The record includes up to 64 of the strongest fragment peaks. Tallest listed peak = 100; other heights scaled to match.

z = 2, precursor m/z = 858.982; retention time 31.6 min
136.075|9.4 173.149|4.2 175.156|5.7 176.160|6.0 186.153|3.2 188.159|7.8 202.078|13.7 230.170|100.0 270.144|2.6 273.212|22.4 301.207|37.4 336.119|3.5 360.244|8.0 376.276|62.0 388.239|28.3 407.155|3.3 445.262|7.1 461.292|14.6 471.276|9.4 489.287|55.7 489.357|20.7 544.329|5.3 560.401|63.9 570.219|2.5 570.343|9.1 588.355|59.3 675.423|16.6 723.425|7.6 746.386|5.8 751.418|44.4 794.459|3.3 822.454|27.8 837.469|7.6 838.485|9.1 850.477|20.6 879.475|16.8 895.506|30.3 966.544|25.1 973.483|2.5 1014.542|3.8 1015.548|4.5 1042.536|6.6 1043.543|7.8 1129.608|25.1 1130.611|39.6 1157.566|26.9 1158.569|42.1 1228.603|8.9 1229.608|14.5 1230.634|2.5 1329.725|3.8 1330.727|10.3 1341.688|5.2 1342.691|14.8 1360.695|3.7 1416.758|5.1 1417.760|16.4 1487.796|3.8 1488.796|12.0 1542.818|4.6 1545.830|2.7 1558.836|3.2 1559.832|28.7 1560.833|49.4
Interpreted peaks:
376.276 y1 +K[TMT6plex]
489.357 y2 +L
560.401 y3 +A
675.423 y4 +D
838.485 y5 +Y
895.506 y6 +G
966.544 y7 +A
1129.608 y8 +Y
1329.725 y10 +TV
1416.758 y11 +S
301.207 b1 +[TMT6plex]-A
388.239 b2 +S
489.287 b3 +T
588.355 b4 +V
751.418 b5 +Y
822.454 b6 +A
879.475 b7 +G
1042.536 b8 +Y
1157.566 b9 +D
1228.603 b10 +A
1341.688 b11 +L
471.276 b3-H2O
570.343 b4-H2O
273.212 a1
360.244 a2
461.292 a3
723.425 a5
794.459 a6
1014.542 a8
336.119 int(GYD)
407.155 int(AGYD)
136.075 Imm-Y
230.170 whole tag
1015.548 a8 M+1
1043.543 b8 M+1
Proposed peptides:
1. [TMT6plex]-ASTVYAGYDALK[TMT6plex] (high)
Molecular formula: C73[13C]8H127N15[15N]2O23
Explained intensity: 70%
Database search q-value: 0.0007
Protein: SDR family NAD(P)-dependent oxidoreductase (EU348_19190, A0A411DS69)

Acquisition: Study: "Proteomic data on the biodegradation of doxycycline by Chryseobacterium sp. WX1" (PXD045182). This sample is of Chryseobacterium sp. P567 origin. Experimental condition: strain: WX1; material: cells; time: 24 h; medium: doxycycline degradation medium. The enzyme used for digestion was trypsin. These are HCD spectra acquired on Orbitrap Exploris 480.